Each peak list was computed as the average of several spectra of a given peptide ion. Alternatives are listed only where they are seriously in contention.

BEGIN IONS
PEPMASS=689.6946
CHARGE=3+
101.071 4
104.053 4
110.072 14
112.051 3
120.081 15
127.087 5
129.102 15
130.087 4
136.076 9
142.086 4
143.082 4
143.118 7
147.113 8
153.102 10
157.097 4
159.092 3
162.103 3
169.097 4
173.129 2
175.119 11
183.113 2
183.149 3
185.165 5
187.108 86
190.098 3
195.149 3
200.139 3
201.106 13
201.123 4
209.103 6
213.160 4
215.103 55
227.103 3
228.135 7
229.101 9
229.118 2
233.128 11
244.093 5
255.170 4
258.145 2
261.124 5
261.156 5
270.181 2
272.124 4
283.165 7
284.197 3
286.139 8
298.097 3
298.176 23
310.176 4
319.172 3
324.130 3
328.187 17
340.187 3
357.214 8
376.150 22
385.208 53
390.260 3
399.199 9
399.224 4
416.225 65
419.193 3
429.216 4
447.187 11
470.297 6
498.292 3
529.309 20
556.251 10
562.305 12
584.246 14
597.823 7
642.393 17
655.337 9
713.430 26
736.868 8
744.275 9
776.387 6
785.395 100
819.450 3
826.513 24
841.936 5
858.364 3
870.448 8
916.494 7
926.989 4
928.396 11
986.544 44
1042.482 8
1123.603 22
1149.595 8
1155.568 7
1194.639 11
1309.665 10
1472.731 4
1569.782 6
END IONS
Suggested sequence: DVLGIPYDAHC[Carbamidomethyl]LALLPGSR, probability 99%
Calculated mass: 2066.0619 Da
Stretches of unproven order: D1-V2, G17-S18
Ions assigned: y1 = 175.119, y3 = 319.172, y4 = 416.225, y5 = 529.309, y6 = 642.393, y7 = 713.430, y8 = 826.513, y9 = 986.544, y10 = 1123.603, y10(2+) = 562.305, y11 = 1194.639, y11(2+) = 597.823, y12 = 1309.665, y12(2+) = 655.337, y13 = 1472.731, y13(2+) = 736.868, y14 = 1569.782, y14(2+) = 785.395, y15(2+) = 841.936, y16(2+) = 870.448, y17(2+) = 926.989, b2 = 215.103, b3 = 328.187, b4 = 385.208, b5 = 498.292, y4-17 = 399.199, y14-18(2+) = 776.387, b3-18 = 310.176, a2 = 187.108, a4 = 357.214, a5 = 470.297, int VL-28 = 185.165, int AH = 209.103, int VL = 213.160, int PY-28 = 233.128, int PY = 261.124, int VLG = 270.181, int LGI = 284.197, int HC[Carbamidomethyl] = 298.097, int DAH = 324.130, int PYD = 376.150, int PYDA = 447.187, int PYDAH = 584.246, int PYDAHC[Carbamidomethyl] = 744.275, immonium H = 110.072, immonium Y = 136.076

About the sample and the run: This one is from Escherichia coli. Tandem mass spectra were obtained by HCD.